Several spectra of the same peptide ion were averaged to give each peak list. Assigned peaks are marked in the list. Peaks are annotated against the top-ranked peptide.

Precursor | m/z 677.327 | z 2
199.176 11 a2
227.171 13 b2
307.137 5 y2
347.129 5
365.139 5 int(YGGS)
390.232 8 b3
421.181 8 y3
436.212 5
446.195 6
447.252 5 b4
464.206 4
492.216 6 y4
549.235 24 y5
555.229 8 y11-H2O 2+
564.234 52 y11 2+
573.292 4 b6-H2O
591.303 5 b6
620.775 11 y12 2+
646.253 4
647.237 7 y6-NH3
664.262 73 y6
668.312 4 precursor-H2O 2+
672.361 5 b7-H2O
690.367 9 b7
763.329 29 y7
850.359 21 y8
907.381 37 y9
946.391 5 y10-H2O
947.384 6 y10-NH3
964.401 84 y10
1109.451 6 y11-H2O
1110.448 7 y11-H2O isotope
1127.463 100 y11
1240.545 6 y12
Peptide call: IIYGGSVN(deam)GANC(cam)K - 99%
Mods: deamidation on N8 and carbamidomethylation on C12
Molecular formula: C57H92N16O20S
Theoretical neutral mass: 1352.6395 Da
Backbone bonds with an ion: 11 of 12
Stretches of unproven order: C12-K13

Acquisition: Sampled organism(s): Zea mays. Fragmented using CID.